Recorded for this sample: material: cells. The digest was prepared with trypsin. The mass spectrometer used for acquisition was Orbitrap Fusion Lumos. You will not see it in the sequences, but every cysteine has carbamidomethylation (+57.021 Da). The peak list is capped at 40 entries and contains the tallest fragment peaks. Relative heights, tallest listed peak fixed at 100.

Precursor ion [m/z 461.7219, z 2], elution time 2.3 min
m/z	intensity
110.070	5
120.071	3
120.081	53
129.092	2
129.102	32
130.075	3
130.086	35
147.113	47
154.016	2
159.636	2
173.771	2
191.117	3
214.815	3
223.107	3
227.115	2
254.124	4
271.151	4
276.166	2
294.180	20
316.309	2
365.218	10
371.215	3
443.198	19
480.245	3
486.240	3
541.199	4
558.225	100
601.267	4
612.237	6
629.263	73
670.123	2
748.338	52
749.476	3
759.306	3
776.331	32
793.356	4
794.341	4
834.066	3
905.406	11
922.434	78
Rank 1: NRGDDAFK [high, 99%]
Calculated mass: 921.4304 Da; Matched intensity: 90%
Annotated peaks: 147.113 y1; 294.180 y2; 365.218 y3; 480.245 y4; 271.151 b2; 443.198 b4; 558.225 b5; 629.263 b6; 776.331 b7; 129.102 y1-18; 130.086 y1-17; 254.124 b2-17; 541.199 b5-17; 612.237 b6-17; 759.306 b7-17; 601.267 a6; 748.338 a7; 922.434 prec; 120.081 Imm-F